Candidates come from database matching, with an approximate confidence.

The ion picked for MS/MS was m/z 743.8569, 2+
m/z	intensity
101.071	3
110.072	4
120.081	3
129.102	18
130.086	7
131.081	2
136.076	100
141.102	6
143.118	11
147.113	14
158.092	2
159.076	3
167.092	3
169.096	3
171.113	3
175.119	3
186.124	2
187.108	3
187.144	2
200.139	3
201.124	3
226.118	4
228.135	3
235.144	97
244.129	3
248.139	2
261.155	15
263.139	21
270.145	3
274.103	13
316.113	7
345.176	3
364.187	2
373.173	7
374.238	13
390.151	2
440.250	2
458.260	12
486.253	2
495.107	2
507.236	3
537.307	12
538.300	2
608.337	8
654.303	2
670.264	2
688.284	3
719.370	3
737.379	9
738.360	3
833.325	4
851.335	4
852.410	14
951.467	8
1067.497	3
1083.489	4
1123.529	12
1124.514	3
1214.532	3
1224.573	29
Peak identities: y1 +K at 147.113 | y2 +N at 261.155 | y3 +L at 374.238 | y4 +Y at 537.307 | y5 +A at 608.337 | y6 +E at 737.379 | y7 +D at 852.410 | y8 +V at 951.467 | y10 +GD at 1123.529 | y11 +T at 1224.573 | b2 +YV at 263.139 | b3 +T at 364.187 | y1-H2O at 129.102 | y1-NH3 at 130.086 | y2-NH3 at 244.129 | y6-H2O at 719.370 | a2 at 235.144 | internal-TG-CO at 131.081 | internal-TG at 159.076 | internal-LN-CO at 200.139 | internal-VT at 201.124 | internal-LN at 228.135 | internal-TGD at 274.103 | internal-DEA at 316.113 | internal-VTGD at 373.173 | Y immonium at 136.076
Leading candidate: YVTGDVDEAYLNK
Confidence in the match: 99%
Not ruled out: -
Mods: none
Calculated mass: 1485.6987 Da
Mass error: +0.3 ppm
Share of listed intensity explained: 79%
Bond coverage: 10 of 12
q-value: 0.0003

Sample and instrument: Protein digestion was performed with trypsin. MS/MS on Q Exactive, fragmentation by HCD.